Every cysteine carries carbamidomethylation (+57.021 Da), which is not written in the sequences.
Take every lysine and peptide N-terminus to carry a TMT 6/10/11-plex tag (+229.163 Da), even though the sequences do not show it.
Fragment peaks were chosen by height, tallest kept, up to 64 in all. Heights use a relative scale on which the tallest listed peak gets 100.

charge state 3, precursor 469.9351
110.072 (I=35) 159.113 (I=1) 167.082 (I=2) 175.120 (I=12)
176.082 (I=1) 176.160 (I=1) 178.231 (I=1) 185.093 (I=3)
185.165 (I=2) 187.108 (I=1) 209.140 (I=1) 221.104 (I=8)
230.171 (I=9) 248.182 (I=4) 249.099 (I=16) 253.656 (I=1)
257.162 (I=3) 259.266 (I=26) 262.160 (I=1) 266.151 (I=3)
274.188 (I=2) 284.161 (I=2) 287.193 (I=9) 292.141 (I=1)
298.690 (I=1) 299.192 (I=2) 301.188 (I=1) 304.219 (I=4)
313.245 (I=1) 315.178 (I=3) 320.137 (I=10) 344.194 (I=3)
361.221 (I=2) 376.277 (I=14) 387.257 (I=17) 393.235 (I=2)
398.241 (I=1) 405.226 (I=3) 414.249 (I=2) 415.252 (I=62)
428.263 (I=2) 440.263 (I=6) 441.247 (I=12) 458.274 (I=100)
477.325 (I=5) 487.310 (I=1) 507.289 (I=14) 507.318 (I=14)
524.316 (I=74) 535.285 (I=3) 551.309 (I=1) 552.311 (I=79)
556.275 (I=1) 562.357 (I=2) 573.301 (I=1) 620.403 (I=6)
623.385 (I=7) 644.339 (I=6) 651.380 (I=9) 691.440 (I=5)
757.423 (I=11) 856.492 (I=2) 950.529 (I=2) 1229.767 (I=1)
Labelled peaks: 175.120 y1 +R | 274.188 y2 +V | 361.221 y3 +S | 458.274 y4 +P | 573.301 y5 +D | 644.339 y6 +A | 757.423 y7 +I | 856.492 y8 +V | 287.193 b1 +G | 415.252 b2 +Q | 552.311 b3 +H | 651.380 b4 +V | 950.529 b7 +IAD | 257.162 y2-NH3 | 344.194 y3-NH3 | 440.263 y4-H2O | 441.247 y4-NH3 | 556.275 y5-NH3 | 535.285 b3-NH3 | 387.257 a2 | 524.316 a3 | 623.385 a4 | 159.113 SV-CO internal | 167.082 PS-H2O internal | 185.093 PS internal | 187.108 SV internal | 266.151 PSV-H2O internal | 284.161 PSV internal | 110.072 imm. H | 230.171 tag ion
Sequences that fit:
  GQHVIADPSVR, probability 99%
Modifications: only the fixed ones
Precursor mass error: +0.1 ppm
Matched intensity: 75%
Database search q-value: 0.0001
Protein: Glycine--tRNA ligase beta subunit (glyS, P54381)
Species: Bacillus subtilis
Observed mass: 1406.783 Da

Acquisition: Sample source (organism): Bacillus subtilis PY79. Recorded for this sample: strain: PY79; material: mature spores; extract: high pH reversed-phase peptide fraction; fraction: 3. Proteins were digested with trypsin. The instrument was Orbitrap Fusion.